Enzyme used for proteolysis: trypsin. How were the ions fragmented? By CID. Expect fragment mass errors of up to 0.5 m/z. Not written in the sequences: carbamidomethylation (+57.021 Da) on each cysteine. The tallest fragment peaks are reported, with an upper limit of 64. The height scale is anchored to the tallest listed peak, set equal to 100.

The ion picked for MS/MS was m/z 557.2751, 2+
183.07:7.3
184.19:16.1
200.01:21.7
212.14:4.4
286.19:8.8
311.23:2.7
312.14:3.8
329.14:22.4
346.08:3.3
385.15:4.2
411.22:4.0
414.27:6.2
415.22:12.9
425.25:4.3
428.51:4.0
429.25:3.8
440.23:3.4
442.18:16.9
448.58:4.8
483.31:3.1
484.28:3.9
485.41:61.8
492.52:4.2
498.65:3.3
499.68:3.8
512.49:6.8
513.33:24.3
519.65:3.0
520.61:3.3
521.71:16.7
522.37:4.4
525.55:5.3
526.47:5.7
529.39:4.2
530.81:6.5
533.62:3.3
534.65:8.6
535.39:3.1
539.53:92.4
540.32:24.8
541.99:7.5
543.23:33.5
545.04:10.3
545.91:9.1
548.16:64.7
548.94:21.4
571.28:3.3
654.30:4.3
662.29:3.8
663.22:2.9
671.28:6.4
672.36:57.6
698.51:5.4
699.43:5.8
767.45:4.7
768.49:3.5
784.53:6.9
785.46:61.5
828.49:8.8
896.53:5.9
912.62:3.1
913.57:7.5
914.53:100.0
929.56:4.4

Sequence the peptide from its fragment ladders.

Charge 2+ and m/z 557.2751 put the neutral mass of the precursor at 1112.536 Da.

y series from the C-terminal end, starting value H2O + H+ (19.018):
y? 286.19: +267.17 = an open gap
y? 415.22: +129.03 = E
y? 543.23: +128.01 = K/Q
y? 672.36: +129.13 = E
y? 785.46: +113.10 = L/I
y? 914.53: +129.07 = E
What remains between the final y ion and the whole peptide (MH+)? 199.01 = perhaps A + K/Q (order unknown)

b series, read from the N-terminus, starting from a proton (1.007):
b2 200.01: +199.00 = perhaps A + K/Q (order unknown)
b3 329.14: +129.13 = E
b4 442.18: +113.04 = L/I
b5 571.28: +129.10 = E
b6 699.43: +128.15 = K/Q
b7 828.49: +129.06 = E
b8 929.56: +101.07 = T
End of the b ladder to MH+ - H2O: 165.97 = an open gap

Reading, N- to C-terminus: <gap 199.00>ELE(K/Q)ET<gap 165.97> (unresolved stretches are given as masses). L = Leu or Ile.

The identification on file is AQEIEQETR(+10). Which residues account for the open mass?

199.00 Da is AQ, whose residues add up to 199.096.
165.97 Da is R(+10), whose residues add up to 166.109.
Whole peptide: calculated 1112.534 Da, measured 1112.536.

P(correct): 99%
Peak labels: b2-17 = 183.07, b2 = 200.01, y2 = 286.19, b3-18 = 311.23, b3-17 = 312.14, b3 = 329.14, y3 = 415.22, b4-17 = 425.25, b4 = 442.18, y8(2+) = 521.71, y4 = 543.23, prec-18(2+) = 548.16, b5 = 571.28, y5-18 = 654.30, y5 = 672.36, b6 = 699.43, y6-18 = 767.45, y6 = 785.46, b7 = 828.49, y7-18 = 896.53, y7 = 914.53, b8 = 929.56